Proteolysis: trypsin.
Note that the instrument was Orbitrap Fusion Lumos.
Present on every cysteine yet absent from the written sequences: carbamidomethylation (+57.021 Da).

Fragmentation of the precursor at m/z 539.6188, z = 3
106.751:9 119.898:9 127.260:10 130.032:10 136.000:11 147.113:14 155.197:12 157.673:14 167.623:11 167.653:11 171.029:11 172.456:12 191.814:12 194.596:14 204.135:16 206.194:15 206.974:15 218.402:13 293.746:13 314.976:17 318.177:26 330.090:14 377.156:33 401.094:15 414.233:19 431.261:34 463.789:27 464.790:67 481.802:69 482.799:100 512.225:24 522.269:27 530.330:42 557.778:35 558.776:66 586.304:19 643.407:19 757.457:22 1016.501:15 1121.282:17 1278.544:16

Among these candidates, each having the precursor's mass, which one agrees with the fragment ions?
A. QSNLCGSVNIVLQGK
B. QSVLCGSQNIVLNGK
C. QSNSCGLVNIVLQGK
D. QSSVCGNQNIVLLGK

The peptide is QSVLCGSQNIVLNGK (B). Per candidate, the matched b and y ions number 2 for A, 7 for B, 2 for C and 2 for D.

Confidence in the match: almost certain
Marked peaks:
* 530.33 = y5
* 431.26 = y4
* 318.18 = y3
* 757.46 = y7
* 414.23 = y4-NH3
* 643.41 = y6
* 204.14 = y2
* 147.11 = y1